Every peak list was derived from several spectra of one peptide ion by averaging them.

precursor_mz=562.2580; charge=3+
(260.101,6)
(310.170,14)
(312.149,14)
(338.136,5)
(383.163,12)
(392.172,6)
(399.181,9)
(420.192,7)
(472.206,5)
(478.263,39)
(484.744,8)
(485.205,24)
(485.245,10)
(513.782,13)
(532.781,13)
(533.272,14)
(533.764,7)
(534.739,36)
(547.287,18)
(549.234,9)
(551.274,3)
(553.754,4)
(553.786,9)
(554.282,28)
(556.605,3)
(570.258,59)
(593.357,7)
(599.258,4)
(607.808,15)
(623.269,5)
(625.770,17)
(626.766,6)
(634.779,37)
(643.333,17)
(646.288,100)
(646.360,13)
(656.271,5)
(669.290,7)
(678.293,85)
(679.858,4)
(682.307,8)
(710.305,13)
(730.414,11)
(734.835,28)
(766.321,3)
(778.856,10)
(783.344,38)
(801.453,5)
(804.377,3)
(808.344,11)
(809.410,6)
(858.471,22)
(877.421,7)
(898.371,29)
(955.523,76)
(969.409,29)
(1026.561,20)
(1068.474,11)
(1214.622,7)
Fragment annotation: b3-H2O at 312.149, y7++ at 392.172, b4-H2O at 399.181, y4 at 420.192, y9++ at 485.205, y10++ at 534.739, y5 at 549.234, y11++ at 570.258, b6-H2O at 599.258, y12-H2O++ at 625.770, y12++ at 634.779, y6 at 646.288, y13-H2O++ at 669.290, y13++ at 678.293, y14++ at 734.835, y7-NH3 at 766.321, y7 at 783.344, y8 at 898.371, y9 at 969.409, y10 at 1068.474
Proposed peptide: ESLSEAVADHPEMGGR (firm, 99%)
Mods: none
Elemental formula: C68H109N21O27S
Intensity explained: 53%
Bonds covered: 11 of 15

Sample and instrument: This sample is of Zea mays origin. Acquired with CID fragmentation.